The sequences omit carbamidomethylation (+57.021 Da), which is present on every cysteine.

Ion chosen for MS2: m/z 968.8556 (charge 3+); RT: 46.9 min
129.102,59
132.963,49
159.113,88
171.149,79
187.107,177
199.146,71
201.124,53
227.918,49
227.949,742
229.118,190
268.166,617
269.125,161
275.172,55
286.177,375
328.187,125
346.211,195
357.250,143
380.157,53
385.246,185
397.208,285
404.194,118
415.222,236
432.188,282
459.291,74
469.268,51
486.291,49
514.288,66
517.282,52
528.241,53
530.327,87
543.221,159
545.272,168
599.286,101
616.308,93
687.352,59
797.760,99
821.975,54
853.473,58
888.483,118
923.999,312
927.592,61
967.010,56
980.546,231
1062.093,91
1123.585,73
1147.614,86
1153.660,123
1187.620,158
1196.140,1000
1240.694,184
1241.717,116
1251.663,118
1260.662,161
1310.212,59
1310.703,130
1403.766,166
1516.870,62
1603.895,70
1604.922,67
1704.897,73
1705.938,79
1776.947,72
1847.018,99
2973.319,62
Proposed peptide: VSVVEPGNYIAATSLYSPERIQAIAQK (firm, 99%)
Modifications: none; Chemical formula: C130H210N34O41; Calculated monoisotopic mass: 2903.5393 Da; Precursor mass error: +2.0 ppm; Share of listed intensity explained: 73%; Species: Heterocephalus glaber; Precursor neutral mass: 2903.545 Da; Stretches of unproven order: V1-S2, G7-N8, P18-E19, R20-Q22, Q26-K27
Fragment matches: 1196.14 = y22++, 268.17 = b3-H2O, 286.18 = b3, 924.00 = y17++, 432.19 = internal PGNY, 415.22 = internal SVVE, 980.55 = y18++, 346.21 = y3, 229.12 = internal VE, 385.25 = b4, 1240.69 = y11, 187.11 = b2, 545.27 = internal PGNYI, 1403.77 = y12, 269.13 = internal PGN, 1260.66 = y23++, 1187.62 = y22-NH3++, 357.25 = a4, 1310.70 = y24++ iso1, 328.19 = internal VVE, 1153.66 = y10, 1251.66 = y23-H2O++, 888.48 = y16++, 1847.02 = y17, 616.31 = internal PGNYIA, 1062.09 = y19++, 159.11 = a2, 530.33 = y5, 1147.61 = y21++, 171.15 = internal VV-CO, 459.29 = y4, 1704.90 = y15, 199.15 = internal VV, 1603.90 = y14, 514.29 = b5, 1516.87 = y13, 927.59 = y8, 1310.21 = y24++, 129.10 = y1-H2O, 275.17 = y2, 201.12 = internal SL, 486.29 = a5

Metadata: Organisms in this study: Mus musculus and Heterocephalus glaber. Recorded for this sample: extract: in-gel tryptic digest. The protein sample was treated with trypsin for digestion. The mass spectrometer used was Orbitrap Exploris 480, with HCD as the fragmentation method.